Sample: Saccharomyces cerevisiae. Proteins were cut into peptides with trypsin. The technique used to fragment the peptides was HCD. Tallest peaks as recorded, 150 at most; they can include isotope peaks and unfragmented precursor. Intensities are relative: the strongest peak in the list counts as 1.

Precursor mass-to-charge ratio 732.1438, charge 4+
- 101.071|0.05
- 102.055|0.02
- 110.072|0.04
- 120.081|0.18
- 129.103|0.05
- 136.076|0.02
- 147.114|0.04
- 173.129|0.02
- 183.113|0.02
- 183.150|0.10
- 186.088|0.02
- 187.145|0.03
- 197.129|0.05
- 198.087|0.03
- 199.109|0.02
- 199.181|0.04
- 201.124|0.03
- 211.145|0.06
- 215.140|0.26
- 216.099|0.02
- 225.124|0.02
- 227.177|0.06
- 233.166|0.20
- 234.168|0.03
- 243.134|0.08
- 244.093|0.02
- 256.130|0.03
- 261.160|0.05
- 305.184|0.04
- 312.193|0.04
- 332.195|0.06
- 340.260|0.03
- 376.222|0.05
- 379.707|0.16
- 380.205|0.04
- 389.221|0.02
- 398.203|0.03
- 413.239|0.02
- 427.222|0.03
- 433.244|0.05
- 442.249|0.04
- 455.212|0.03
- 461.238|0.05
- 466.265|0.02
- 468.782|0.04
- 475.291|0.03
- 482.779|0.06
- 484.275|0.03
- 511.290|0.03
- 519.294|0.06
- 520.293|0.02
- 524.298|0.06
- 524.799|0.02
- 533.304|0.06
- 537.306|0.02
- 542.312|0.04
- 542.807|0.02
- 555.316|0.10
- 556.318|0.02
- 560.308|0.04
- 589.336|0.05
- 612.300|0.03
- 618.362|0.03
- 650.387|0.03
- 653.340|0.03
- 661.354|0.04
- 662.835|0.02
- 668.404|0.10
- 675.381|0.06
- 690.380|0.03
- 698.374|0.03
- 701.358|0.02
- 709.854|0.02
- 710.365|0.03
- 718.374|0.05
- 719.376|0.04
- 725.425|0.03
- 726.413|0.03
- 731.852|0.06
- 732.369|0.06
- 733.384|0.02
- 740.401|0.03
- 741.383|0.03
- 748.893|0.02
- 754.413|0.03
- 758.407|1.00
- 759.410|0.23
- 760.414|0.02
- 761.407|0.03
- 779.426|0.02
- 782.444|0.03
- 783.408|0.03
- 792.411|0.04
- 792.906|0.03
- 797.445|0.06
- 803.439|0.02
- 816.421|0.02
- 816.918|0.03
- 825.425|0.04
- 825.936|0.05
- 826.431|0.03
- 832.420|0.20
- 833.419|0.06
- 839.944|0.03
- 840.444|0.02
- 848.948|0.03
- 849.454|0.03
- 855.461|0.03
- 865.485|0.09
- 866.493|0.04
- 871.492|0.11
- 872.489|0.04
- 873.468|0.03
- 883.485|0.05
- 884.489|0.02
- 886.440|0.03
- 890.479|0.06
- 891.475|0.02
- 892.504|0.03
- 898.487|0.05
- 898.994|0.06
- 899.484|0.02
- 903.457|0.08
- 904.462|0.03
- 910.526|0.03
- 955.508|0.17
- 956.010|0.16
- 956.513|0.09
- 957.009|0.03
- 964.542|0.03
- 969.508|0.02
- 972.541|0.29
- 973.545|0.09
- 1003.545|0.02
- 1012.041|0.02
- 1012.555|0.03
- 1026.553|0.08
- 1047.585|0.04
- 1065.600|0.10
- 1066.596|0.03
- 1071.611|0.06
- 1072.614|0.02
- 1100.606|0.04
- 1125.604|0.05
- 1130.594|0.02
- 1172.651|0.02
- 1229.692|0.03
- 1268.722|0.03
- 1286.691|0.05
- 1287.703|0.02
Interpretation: FIQGSLLDKEDLHSLVNIANENVASAK, very high, 99%
Modifications: none
Monoisotopic mass: 2924.5244 Da
Error: +7.4 ppm
Matched intensity: 28%
Bonds covered: 16 of 26
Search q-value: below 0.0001
Protein match: Large ribosomal subunit protein mL57 (MRPL15, P36523)
Position in protein: 215-241
Species: Saccharomyces cerevisiae
Observed mass: 2924.546 Da
Fragment matches:
imm. Q	101.071
imm. E	102.055
imm. H	110.072
imm. F	120.081
y1-H2O	129.103
y1	147.114
y2-NH3	201.124
a2	233.166
a2 isotope	234.168
b2	261.160
y3	305.184
y4	376.222
b3	389.221
y5	475.291
y6	589.336
y7-NH3	701.358
y7	718.374
y7 isotope	719.376
b13++	748.893
b14-H2O++	783.408
b14++	792.411
b14++ isotope	792.906
y8	832.420
y8 isotope	833.419
b15-H2O++	839.944
b15-H2O++ isotope	840.444
b15++	848.948
b15++ isotope	849.454
y9-NH3	886.440
b16++	898.487
b16++ isotope	898.994
y9	903.457
y9 isotope	904.462
b17++	955.508
b17++ isotope	956.010
b17++ 2nd isotope	956.513
b17++ 3rd isotope	957.009
b18-NH3++	1003.545
b18++	1012.041
y19++	1026.553
y11	1130.594
Probable second peptide in the scan: EIPITTAALGGTVTIPTVEGQK [z=3] - b2 243.134, y3 332.195, y4 461.238, y5 560.308, y6 661.354, y7 758.407, b8 797.445, y8 871.492, b9 910.526, y9 972.541, y10 1071.611, y11 1172.651